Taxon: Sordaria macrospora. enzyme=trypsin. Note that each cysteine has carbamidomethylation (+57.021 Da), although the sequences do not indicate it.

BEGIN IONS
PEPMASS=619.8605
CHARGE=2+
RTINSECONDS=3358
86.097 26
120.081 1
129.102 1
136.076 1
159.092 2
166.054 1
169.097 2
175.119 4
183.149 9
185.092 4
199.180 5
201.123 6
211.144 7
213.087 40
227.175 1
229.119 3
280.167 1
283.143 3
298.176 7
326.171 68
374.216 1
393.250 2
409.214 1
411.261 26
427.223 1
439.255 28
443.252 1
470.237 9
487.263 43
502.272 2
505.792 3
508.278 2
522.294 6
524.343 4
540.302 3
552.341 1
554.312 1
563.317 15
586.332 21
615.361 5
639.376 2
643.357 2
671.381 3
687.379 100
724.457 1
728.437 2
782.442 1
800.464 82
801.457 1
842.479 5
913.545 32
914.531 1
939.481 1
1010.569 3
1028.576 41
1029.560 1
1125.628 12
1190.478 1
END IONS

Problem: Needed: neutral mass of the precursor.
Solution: The value is 1237.706 Da, the product of (m/z − 1.00728) and 2.

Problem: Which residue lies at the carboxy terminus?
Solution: Arginine, i.e. R.

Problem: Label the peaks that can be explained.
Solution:
175.119	y1
487.263	y4
586.332	y5
687.379	y6
800.464	y7
913.545	y8
1028.576	y9
1125.628	y10
563.317	y10++
211.144	b2
326.171	b3
439.255	b4
552.341	b5
470.237	y4-NH3
1010.569	y9-H2O
554.312	y10-H2O++
183.149	a2
298.176	a3
411.261	a4
524.343	a5
185.092	PD-CO internal
199.180	II-CO internal
201.123	TV internal
213.087	PD internal
227.175	II internal
443.252	DIIT internal
540.302	PDIIT internal
639.376	PDIITV internal
86.097	immonium L/I

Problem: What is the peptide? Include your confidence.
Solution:
#1 IPDIITVPNTR - near certain
Likely co-fragmented peptide: DLPANLLQAQR, charge 2, m/z 619.85; its peaks: b2 229.119, y3 374.216, y4 502.272, y5 615.361, y6 728.437